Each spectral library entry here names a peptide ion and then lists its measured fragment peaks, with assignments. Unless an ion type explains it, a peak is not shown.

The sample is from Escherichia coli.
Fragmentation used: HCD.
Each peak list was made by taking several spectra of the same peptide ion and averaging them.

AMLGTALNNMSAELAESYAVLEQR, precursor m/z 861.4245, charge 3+
201.087 298 int AE
203.085 238 b2
212.103 165 int GTA-18
230.113 173 int GTA
303.178 568 y2
432.222 548 y3
527.271 143 b6-18
545.305 732 y4
644.377 609 y5
645.388 171 y5 iso1
715.412 999 y6
878.475 716 y7
886.446 125 b9
965.508 843 y8
999.467 119 b10-18
1017.494 190 b10
1076.531 134 y9-18
1086.518 115 b11-18
1094.548 798 y9
1157.530 113 b12-18
1165.583 592 y10
1278.654 263 y11
1286.592 153 b13-18
1287.590 203 b13-17
1304.597 381 b13
Certainty: 0.99

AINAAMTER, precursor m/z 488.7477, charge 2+
157.134 999 a2
158.092 246 y1-17
175.119 566 y1
185.129 261 b2
186.087 175 int NA
228.133 57 int IN
257.124 128 int NAA
287.134 48 y2-17
299.171 166 b3
304.161 37 y2
388.180 67 y3-17
405.209 117 y3
536.250 305 y4
607.288 519 y5
678.323 320 y6
775.340 188 y7-17
792.368 981 y7
Certainty: 0.99

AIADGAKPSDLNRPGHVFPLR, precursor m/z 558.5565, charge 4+
110.071 999 imm. H
112.087 59 imm. R-17
120.080 206 imm. F
157.097 46 int PS-28
157.133 832 a2
158.092 70 y1-17
159.076 50 int AD-28
173.055 47 int DG
175.118 471 y1
183.148 87 int PL-28
185.091 50 int PS
185.127 242 b2
187.071 137 int AD
200.139 94 int AK
211.143 75 int PL
271.175 50 y2-17
300.118 84 int PSD
368.228 110 y3-17
385.254 133 y3
532.323 98 y4
631.390 52 y5
653.378 208 y11^2
754.407 101 y13^2
793.926 54 y14-18^2
794.423 96 y14-18^2 iso1
802.933 697 y14^2
866.979 45 y15^2
922.521 247 y8
1403.748 43 y12-17
Certainty: 0.99

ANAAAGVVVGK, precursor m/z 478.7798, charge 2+
72.082 513 imm. V
84.081 345 imm. K-17
87.056 77 imm. N
101.072 77 int AG-28
115.087 80 int AA-28
129.066 36 int AG
129.102 495 y1-18
130.087 137 y1-17
143.081 100 int AA
147.113 219 y1
158.093 168 a2
169.061 283 b2-17
186.087 999 b2
186.122 64 y2-18
204.135 267 y2
228.135 72 int AGV
239.114 54 b3-18
240.098 126 b3-17
257.125 495 b3
299.172 57 int AAGV
303.204 279 y3
311.135 187 b4-17
327.203 114 int AGVV
328.162 100 b4
382.171 47 b5-17
402.272 140 y4
501.340 44 y5
558.362 272 y6
629.399 441 y7
700.437 254 y8
771.476 180 y9
Certainty: 0.99

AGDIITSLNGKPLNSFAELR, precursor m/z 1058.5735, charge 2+
175.120 129 y1
201.124 44 int SL
215.140 40 int IT
244.094 216 b3
288.204 155 y2
300.168 29 int NGK
329.184 272 a4
357.179 304 b4
417.249 30 y3
442.269 85 a5
470.264 102 b5
488.288 109 y4
553.303 35 b6-18
571.313 61 b6
635.355 38 y5
640.333 94 b7-18
658.344 66 b7
722.388 58 y6
753.418 67 b8-18
771.429 37 b8
773.429 53 y14^2
815.440 29 y15-17^2
823.951 114 y15^2
836.431 61 y7
880.494 77 y16^2
937.036 64 y17^2
942.490 44 b10
1029.550 37 y9-17
1046.568 999 y9
1050.067 185 parent-17^2
1053.568 30 b11-17
1070.591 39 b11
1174.664 80 y10
1231.686 249 y11
1328.708 78 y12-17
1345.730 343 y12
1458.815 128 y13
1528.826 43 y14-17
1545.847 187 y14
1629.870 64 y15-17
1646.894 269 y15
1759.990 58 y16
Certainty: 0.99